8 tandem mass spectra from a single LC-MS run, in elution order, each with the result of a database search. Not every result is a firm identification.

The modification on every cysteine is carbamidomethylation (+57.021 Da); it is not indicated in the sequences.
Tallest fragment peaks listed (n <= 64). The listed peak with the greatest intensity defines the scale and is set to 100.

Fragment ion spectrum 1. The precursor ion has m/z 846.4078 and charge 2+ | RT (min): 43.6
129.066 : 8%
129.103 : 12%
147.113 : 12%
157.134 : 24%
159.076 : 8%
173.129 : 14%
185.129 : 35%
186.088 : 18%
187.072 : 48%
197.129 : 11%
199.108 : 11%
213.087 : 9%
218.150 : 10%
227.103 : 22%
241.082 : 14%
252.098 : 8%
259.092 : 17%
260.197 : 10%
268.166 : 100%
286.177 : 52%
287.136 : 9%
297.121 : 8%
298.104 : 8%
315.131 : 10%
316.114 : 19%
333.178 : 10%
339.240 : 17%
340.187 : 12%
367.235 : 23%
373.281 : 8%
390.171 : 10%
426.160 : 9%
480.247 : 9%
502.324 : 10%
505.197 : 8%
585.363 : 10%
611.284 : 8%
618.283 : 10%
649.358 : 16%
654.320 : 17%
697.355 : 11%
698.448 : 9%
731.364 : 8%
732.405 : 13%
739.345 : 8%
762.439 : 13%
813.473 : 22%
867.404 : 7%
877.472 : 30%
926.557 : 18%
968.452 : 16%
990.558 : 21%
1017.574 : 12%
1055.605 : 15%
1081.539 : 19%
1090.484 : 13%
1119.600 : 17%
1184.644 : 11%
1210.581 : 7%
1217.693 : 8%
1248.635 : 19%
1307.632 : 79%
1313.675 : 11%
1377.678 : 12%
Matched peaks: y1 = 147.113; y2 = 260.197; y3 = 373.281; y4 = 502.324; y5 = 649.358; y6 = 762.439; y7 = 877.472; y8 = 990.558; y9 = 1119.600; y10 = 1248.635; y11 = 1377.678; b2 = 129.066; b3 = 186.088; b4 = 315.131; y1-18 = 129.103; y5-64 = 585.363; y6-64 = 698.448; y7-64 = 813.473; y8-64 = 926.557; y9-64 = 1055.605; y10-64 = 1184.644; b4-18 = 297.121; b5-18 = 426.160; a4 = 287.136; internal GEE-18 = 298.104; internal GEE = 316.114; internal IM(+15.99)E = 390.171; internal DIM(+15.99)E = 505.197
Best match: GAGEEEEIDIM(+15.99)ELLK (confidence 0.99)
Observed mass: 1690.801 Da
Another precursor seems to contribute: ALTVPELTQQMFDAK (2+), giving b2 = 185.129; y2 = 218.150; b3 = 286.177; y3 = 333.178; y4 = 480.247; y5 = 611.284; y6 = 739.345; y7 = 867.404; y8 = 968.452; y9 = 1081.539; y10 = 1210.581; y11 = 1307.632

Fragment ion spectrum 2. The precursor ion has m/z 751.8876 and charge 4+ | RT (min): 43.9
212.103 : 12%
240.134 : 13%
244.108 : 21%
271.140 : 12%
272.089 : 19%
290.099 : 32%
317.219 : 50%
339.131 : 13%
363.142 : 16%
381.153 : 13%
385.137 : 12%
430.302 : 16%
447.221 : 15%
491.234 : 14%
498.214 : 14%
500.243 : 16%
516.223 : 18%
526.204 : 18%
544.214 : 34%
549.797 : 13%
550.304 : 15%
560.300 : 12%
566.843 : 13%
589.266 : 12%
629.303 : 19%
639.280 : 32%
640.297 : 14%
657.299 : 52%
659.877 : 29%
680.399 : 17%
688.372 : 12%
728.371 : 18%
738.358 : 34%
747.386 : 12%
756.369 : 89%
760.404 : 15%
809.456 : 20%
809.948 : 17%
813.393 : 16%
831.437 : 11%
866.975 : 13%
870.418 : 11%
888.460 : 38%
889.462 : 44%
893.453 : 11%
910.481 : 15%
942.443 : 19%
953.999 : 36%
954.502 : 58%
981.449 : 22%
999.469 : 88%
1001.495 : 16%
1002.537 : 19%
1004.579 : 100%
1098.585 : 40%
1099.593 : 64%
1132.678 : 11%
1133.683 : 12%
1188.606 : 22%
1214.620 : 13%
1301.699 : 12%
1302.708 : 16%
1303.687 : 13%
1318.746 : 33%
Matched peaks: y3 = 317.219; y4 = 430.302; y6 = 680.399; y9 = 1004.579; y10 = 1132.678; y10(2+) = 566.843; y12 = 1318.746; y12(2+) = 659.877; y14(2+) = 809.456; y15(2+) = 866.975; y16(2+) = 910.481; y17(2+) = 953.999; y19(3+) = 688.372; b4 = 381.153; b5 = 544.214; b6 = 657.299; b7 = 756.369; b8 = 942.443; b9 = 999.469; b9(2+) = 500.243; y12-17 = 1301.699; y23-18(2+) = 1303.687; b4-18 = 363.142; b5-18 = 526.204; b6-18 = 639.280; b7-18 = 738.358; b9-18 = 981.449; b9-18(2+) = 491.234; a5 = 516.223; a6 = 629.303; a7 = 728.371; parent-18(4+) = 747.386; internal PN = 212.103; internal WG = 244.108; internal SSD-18 = 272.089; internal SSD = 290.099; y17(2+) iso1 = 954.502; y10 iso1 = 1133.683; y12-17 iso1 = 1302.708
Best match: EGGHYLVWGVSSDLWGEKPNISYIIGK (confidence 0.99)
Observed mass: 3003.521 Da

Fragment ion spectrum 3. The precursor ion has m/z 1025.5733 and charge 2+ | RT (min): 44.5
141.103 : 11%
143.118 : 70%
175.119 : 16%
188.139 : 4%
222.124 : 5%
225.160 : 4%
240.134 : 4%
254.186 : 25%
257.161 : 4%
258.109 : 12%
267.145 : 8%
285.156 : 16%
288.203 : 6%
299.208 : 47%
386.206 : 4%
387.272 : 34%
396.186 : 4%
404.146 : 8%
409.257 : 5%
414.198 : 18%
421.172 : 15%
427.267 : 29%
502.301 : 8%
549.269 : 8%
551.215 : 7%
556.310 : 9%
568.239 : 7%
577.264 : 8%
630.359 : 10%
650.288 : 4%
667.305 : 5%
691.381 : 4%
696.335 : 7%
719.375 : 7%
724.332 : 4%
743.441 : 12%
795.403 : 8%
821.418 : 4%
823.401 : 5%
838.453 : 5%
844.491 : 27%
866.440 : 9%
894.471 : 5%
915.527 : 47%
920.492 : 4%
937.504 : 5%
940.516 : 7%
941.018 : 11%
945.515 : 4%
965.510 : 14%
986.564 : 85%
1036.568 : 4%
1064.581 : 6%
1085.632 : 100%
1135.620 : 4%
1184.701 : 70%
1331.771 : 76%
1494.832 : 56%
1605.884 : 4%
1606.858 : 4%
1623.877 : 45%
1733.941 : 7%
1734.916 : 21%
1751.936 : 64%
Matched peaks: y1 = 175.119; y9 = 986.564; y10 = 1085.632; y11 = 1184.701; b9 = 866.440; b10 = 965.510; b11 = 1064.581; y2-17 = 257.161
Best match: HLVSSASPSVVLSTKPADVR (confidence 0.35) or GGIGLTGRPPSGIRPSSGNIR via the M+1 peak (confidence 0.20)
More than one sequence is compatible with the scan.
Observed mass: 2049.132 Da

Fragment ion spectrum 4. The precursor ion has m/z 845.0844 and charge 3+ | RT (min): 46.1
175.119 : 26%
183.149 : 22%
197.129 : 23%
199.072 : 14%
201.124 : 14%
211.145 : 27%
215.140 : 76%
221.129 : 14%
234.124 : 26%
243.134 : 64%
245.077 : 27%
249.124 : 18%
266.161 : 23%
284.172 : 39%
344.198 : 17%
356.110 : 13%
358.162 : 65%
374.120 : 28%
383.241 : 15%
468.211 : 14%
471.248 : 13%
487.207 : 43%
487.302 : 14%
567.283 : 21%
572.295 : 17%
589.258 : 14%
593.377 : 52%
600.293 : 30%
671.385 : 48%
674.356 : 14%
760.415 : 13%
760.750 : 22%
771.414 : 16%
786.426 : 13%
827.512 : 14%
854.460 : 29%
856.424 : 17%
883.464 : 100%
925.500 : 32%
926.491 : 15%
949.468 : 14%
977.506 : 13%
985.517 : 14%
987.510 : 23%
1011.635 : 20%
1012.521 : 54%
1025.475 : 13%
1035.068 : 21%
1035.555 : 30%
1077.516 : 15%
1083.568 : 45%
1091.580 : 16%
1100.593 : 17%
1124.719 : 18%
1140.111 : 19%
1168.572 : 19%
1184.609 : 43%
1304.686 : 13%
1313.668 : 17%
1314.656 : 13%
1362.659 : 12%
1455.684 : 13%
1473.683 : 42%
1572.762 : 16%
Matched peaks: y2 = 284.172; y3 = 383.241; y5 = 593.377; y7 = 854.460; y8 = 925.500; y9 = 1012.521; y10 = 1083.568; y11 = 1184.609; y12 = 1313.668; y13 = 1473.683; y14 = 1572.762; b2 = 243.134; b3 = 358.162; b4 = 487.207; b5 = 600.293; y2-18 = 266.161; y13-18 = 1455.684; a2 = 215.140; a5 = 572.295; internal PL-28 = 183.149; internal PL = 211.145; internal TF-28 = 221.129; internal ED = 245.077; internal TF = 249.124; internal EDE-18 = 356.110; internal EDE = 374.120; internal DELI = 471.248
Best match: IEDELITFVCETASATCPLVHK (confidence 0.99)
Observed mass: 2532.231 Da

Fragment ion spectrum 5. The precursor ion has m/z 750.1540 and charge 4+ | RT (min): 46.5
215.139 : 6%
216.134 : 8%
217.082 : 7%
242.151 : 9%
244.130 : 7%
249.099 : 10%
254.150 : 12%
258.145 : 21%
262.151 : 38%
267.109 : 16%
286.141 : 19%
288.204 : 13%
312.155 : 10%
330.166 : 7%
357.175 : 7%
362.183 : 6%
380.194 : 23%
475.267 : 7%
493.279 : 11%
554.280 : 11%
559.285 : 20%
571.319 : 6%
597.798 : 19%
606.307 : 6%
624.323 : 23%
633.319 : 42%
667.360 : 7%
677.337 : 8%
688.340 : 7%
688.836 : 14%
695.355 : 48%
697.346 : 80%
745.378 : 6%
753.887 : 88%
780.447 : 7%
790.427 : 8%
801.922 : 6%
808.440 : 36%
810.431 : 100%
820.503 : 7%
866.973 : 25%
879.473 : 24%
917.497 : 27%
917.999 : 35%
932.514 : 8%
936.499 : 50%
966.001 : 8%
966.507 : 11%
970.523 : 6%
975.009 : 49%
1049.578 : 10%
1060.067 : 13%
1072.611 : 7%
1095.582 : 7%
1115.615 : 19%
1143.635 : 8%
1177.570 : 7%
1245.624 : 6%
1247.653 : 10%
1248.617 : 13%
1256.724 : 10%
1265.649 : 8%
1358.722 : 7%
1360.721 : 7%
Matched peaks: y2 = 262.151; y5 = 559.285; y9(2+) = 554.280; y10(2+) = 597.798; y12(2+) = 697.346; y13(2+) = 753.887; y14(2+) = 810.431; y16(2+) = 917.497; y17(2+) = 975.009; y19(2+) = 1060.067; y20(2+) = 1095.582; b2 = 267.109; b3 = 380.194; b4 = 493.279; b5 = 624.323; b6 = 695.355; b7 = 808.440; b8 = 879.473; b9 = 936.499; b10 = 1049.578; b12 = 1265.649; y10-17 = 1177.570; y12-18(2+) = 688.340; y12-17(2+) = 688.836; y13-17(2+) = 745.378; y14-17(2+) = 801.922; y17-18(2+) = 966.001; b2-18 = 249.099; b3-18 = 362.183; b4-18 = 475.267; b5-18 = 606.307; b7-18 = 790.427; b12-18 = 1247.653; b13-18 = 1360.721; a6 = 667.360; a7 = 780.447; internal TL = 215.139; internal DT = 217.082; internal IQ = 242.151; internal GID = 286.141; internal IDT-18 = 312.155; internal IDT = 330.166; internal AGID = 357.175; y16(2+) iso1 = 917.999; y17-18(2+) iso1 = 966.507
Best match: EHLLMALAGIDTLLIQASYTQRPAESR (confidence 0.99)
Observed mass: 2996.587 Da

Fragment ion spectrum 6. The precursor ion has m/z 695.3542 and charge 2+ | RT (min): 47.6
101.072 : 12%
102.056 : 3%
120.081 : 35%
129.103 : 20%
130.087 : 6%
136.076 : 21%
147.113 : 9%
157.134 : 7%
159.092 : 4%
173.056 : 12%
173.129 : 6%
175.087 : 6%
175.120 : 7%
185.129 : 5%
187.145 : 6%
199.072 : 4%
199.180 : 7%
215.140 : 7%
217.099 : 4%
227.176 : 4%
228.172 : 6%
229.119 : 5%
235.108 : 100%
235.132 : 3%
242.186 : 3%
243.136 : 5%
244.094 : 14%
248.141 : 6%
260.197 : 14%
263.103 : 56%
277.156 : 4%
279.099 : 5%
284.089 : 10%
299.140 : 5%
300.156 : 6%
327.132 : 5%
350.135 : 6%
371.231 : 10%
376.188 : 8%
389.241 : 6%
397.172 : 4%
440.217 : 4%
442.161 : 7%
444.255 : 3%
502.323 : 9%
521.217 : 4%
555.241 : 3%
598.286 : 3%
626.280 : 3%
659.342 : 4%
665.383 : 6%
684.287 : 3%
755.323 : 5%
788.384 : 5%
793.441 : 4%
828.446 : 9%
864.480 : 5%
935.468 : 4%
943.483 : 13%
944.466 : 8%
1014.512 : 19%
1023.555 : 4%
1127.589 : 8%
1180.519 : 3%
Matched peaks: y1 = 147.113; y2 = 260.197; y3 = 389.241; y4 = 502.323; y5 = 665.383; y6 = 828.446; y7 = 943.483; y8 = 1014.512; y9 = 1127.589; b2 = 263.103; b3 = 376.188; y1-18 = 129.103; y1-17 = 130.087; y2-18 = 242.186; y3-18 = 371.231; a2 = 235.108; internal LA-28 = 157.134; internal LA = 185.129; internal LE-28 = 215.140; internal LE = 243.136; internal YL = 277.156; internal DY = 279.099; internal YY-28 = 299.140; internal LAD = 300.156; internal YY = 327.132; internal ADY = 350.135; internal YYL = 440.217; internal DYY = 442.161; internal DYYL = 555.241; immonium E = 102.056; immonium F = 120.081; immonium Y = 136.076
Best match: DFLADYYLELK (confidence 0.99)
Observed mass: 1388.694 Da

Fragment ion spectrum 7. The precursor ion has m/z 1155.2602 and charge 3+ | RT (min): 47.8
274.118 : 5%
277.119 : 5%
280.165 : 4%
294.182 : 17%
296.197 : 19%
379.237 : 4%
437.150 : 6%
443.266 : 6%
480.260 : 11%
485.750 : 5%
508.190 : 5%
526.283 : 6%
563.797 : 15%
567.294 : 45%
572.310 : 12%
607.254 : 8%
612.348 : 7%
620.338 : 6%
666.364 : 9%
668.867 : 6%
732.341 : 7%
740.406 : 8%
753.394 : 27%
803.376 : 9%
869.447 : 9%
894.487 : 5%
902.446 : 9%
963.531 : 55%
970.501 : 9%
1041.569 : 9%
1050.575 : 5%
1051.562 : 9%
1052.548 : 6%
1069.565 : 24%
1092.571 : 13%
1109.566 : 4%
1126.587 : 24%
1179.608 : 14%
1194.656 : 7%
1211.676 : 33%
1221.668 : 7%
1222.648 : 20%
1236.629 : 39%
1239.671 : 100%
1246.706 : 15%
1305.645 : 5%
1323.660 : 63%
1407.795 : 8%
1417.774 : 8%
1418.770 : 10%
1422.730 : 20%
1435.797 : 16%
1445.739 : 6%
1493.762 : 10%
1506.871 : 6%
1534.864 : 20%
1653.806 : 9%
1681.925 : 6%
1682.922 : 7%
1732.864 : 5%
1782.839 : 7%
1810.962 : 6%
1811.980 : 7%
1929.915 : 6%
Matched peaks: y2 = 294.182; y3 = 480.260; y4 = 567.294; y5 = 666.364; y6 = 753.394; y8 = 963.531; y9 = 1092.571; y10 = 1179.608; y11 = 1236.629; y12 = 1323.660; y13 = 1422.730; y14 = 1493.762; y15 = 1653.806; y16 = 1782.839; y17 = 1929.915; b5 = 612.348; b6 = 740.406; b7 = 869.447; b8 = 970.501; b8(2+) = 485.750; b9 = 1069.565; b10 = 1126.587; b10(2+) = 563.797; b11 = 1239.671; b11(2+) = 620.338; b12(2+) = 668.867; b13 = 1435.797; b14 = 1534.864; b15 = 1681.925; b16 = 1810.962; y12-18 = 1305.645; b9-18 = 1051.562; b9-17 = 1052.548; b9-18(2+) = 526.283; b10-17 = 1109.566; b11-18 = 1221.668; b11-17 = 1222.648; b13-18 = 1417.774; b13-17 = 1418.770; a9 = 1041.569; a11 = 1211.676; a13 = 1407.795; a14 = 1506.871; internal SW = 274.118; internal FE = 277.119; internal PVV = 296.197; internal FEC = 437.150; internal PVVF = 443.266; internal FECA = 508.190; internal PVVFE = 572.310; internal PVVFEC = 732.341; b15 iso1 = 1682.922; b16 iso1 = 1811.980
Best match: QLRDVQETVGLPVVFECAVSGSEPISVSWFK (confidence 0.99)
Observed mass: 3462.759 Da

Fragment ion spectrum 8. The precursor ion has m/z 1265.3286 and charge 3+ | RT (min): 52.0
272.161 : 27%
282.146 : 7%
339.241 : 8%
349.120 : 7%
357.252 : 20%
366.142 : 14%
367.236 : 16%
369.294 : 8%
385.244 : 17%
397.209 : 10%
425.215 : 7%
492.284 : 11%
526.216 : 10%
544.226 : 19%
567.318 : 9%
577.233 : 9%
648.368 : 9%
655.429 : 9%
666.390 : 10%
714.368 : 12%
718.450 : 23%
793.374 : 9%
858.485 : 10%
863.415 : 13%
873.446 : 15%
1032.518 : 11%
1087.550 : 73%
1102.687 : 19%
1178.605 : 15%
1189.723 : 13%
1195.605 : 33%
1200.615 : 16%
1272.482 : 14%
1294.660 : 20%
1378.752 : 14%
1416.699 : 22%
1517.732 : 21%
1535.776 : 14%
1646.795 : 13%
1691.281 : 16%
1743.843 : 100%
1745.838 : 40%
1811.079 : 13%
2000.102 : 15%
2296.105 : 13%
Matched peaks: y3 = 397.209; y5 = 567.318; y9 = 1087.550; y10 = 1200.615; y12 = 1416.699; y13 = 1517.732; y14 = 1646.795; y15 = 1743.843; b3 = 272.161; b4 = 385.244; b7 = 666.390; b11 = 1102.687; b12 = 1189.723; y15-18(2+) = 863.415; b4-18 = 367.236; b7-18 = 648.368; a4 = 357.252; internal PPS = 282.146; internal SM(+15.99)N = 349.120; internal PPSPL = 492.284; internal PETTD = 544.226
Best match: LGTLPPSPLLLSM(+15.99)NEVTASLPETTDLPEFFVASYK (confidence 0.90)
Observed mass: 3792.964 Da

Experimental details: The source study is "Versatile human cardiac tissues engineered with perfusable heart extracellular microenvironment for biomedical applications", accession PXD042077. The analysed material came from Sus scrofa domesticus. Porcine hearts decellularized and processed to ECM hydrogel; bottom-up proteomics digestion; LC-MS/MS on Q Exactive HF. Sample details: material: decellularized heart extracellular matrix hydrogel. Peptides were generated by digestion with trypsin. The instrument was Q Exactive HF, and the fragmentation method was HCD.